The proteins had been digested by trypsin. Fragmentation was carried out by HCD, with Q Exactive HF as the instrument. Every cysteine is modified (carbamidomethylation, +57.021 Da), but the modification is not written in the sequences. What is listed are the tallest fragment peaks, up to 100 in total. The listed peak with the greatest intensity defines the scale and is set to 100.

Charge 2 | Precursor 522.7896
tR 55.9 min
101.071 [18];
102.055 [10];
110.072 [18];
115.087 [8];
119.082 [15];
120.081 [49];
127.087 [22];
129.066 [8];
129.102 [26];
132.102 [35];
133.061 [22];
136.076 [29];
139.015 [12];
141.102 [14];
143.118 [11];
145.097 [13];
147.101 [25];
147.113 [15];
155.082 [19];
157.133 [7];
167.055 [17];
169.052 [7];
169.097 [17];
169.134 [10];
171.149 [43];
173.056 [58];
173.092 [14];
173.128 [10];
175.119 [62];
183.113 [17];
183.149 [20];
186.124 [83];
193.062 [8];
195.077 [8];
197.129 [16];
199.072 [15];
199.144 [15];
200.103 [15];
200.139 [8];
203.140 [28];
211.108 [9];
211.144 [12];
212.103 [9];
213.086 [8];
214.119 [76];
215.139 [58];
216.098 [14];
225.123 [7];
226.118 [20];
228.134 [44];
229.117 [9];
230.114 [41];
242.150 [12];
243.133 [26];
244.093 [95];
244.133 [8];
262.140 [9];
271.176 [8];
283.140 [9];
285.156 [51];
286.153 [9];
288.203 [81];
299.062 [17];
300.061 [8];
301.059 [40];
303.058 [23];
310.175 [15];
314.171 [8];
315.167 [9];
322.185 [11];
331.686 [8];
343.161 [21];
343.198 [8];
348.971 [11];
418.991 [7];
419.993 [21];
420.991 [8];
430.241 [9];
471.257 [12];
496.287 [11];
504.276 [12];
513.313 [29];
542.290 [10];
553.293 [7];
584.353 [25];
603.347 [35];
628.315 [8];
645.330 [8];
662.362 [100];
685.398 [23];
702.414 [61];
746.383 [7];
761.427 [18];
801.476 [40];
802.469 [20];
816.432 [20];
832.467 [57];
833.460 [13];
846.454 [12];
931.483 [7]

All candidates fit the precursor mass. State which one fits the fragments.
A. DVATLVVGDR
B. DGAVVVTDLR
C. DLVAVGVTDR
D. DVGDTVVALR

DGAVVVTDLR, choice B. Matched ions (b and y): 1 for A, 9 for B, 2 for C and 2 for D.

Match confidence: 99%
Peak annotations: 173.056 is b2; 175.119 is y1; 216.098 is a3; 228.134 is int. GAV; 244.093 is b3; 271.176 is y2-NH3; 288.203 is y2; 315.167 is a4; 343.161 is b4; 343.198 is y6-NH3^2; 504.276 is y4; 603.347 is y5; 702.414 is y6; 801.476 is y7